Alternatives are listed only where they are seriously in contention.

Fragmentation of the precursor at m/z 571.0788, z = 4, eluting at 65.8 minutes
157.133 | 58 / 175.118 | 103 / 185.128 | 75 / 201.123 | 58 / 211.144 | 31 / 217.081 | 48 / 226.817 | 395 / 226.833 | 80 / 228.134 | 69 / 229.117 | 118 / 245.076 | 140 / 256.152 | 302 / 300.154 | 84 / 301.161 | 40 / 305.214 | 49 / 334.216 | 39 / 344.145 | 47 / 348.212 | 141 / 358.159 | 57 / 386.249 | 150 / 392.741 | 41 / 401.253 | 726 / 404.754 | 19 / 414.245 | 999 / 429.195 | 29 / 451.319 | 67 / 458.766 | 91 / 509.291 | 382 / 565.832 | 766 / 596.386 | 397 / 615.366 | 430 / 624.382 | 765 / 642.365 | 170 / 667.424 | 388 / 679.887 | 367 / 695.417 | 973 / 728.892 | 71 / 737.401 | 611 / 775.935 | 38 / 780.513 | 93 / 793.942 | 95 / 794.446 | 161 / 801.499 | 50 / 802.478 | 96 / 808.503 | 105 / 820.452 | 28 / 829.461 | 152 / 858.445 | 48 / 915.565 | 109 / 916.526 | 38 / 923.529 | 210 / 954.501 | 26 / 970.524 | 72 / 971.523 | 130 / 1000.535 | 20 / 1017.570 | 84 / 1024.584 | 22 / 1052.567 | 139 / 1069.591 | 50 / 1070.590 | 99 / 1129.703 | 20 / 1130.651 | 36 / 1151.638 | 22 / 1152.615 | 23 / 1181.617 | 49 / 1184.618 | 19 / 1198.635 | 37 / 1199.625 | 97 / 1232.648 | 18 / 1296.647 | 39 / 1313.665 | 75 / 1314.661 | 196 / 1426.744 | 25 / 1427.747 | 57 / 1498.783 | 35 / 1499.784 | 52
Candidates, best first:
1) RGSLPIALDEVITDGHK(tmtpro)R: confident, 99%
Mods: a TMTpro tag on K17
Elemental formula: C93[13C]7H170N28[15N]2O30
Error: -0.6 ppm
Matched intensity: 80%
Bond coverage: 13 of 17
Annotation: 157.133 = IA-CO internal | 175.118 = y1 | 185.128 = IA internal | 201.123 = SL internal | 211.144 = LP internal | 217.081 = TD internal | 229.117 = LD internal | 245.076 = DE internal | 256.152 = b5++ | 300.154 = ALD internal | 301.161 = b3 | 305.214 = intact tag | 344.145 = DEV internal | 348.212 = b7++ | 358.159 = LDE internal | 386.249 = a4 | 392.741 = y4-NH3++ | 401.253 = y4++ | 404.754 = b8++ | 414.245 = b4 | 429.195 = ALDE internal | 458.766 = y5++ | 509.291 = y6++ | 565.832 = y7++ | 596.386 = a6 | 615.366 = y8++ | 624.382 = b6 | 667.424 = a7 | 679.887 = y9++ | 695.417 = b7 | 728.892 = y10-NH3++ | 737.401 = y10++ | 793.942 = y11++ | 794.446 = y11++ isotope | 801.499 = y4 | 808.503 = b8 | 820.452 = y12-H2O++ | 829.461 = y12++ | 916.526 = y5 | 923.529 = b9 | 1017.570 = y6 | 1052.567 = b10 | 1130.651 = y7 | 1151.638 = b11

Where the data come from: Peptides were generated by digestion with trypsin. Run on Orbitrap Fusion Lumos.